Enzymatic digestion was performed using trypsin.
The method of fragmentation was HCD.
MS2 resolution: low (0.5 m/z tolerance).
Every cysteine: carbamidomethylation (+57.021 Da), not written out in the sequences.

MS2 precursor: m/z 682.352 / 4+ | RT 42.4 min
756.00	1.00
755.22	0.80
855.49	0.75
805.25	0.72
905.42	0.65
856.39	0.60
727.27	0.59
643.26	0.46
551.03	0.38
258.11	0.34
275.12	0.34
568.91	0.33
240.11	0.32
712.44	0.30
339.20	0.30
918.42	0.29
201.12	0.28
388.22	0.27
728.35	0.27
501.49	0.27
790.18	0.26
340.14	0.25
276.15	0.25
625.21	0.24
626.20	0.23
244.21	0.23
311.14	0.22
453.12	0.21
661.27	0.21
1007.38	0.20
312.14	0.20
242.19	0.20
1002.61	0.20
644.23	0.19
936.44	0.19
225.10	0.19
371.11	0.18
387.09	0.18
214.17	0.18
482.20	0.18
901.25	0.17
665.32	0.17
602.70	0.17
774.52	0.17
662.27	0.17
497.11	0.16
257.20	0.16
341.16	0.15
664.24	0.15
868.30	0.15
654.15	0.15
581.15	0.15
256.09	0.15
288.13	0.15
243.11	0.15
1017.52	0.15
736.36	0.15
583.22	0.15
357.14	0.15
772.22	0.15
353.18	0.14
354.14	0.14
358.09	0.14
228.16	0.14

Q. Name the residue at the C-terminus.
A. Residue: lysine (K).

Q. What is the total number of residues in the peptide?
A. A total of 24 residues.

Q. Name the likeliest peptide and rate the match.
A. QLEQSGFQVTVSSMSDFKPNQLKK
Conf.: almost certain

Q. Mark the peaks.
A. 755.22 is y13 2+; 855.49 is y7; 805.25 is b15 2+ or y14 2+; 905.42 is y16 2+; 727.27 is y6; 643.26 is b6; 275.12 is y2; 918.42 is b8; 388.22 is y3; 728.35 is y6 isotope; 625.21 is b6-H2O; 242.19 is b2; 1002.61 is y8; 644.23 is b6 isotope; 936.44 is b17 2+; 225.10 is b2-NH3; 371.11 is b3; 214.17 is a2; 482.20 is b4-NH3; 1017.52 is b9

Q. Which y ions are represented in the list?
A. y2, y3, y6, y7, y8, y13 and y16.

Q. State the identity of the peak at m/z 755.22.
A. m/z 755.22 corresponds to y13 2+, i.e. the last 13 residues (SSMSDFKPNQLKK), charge 2+.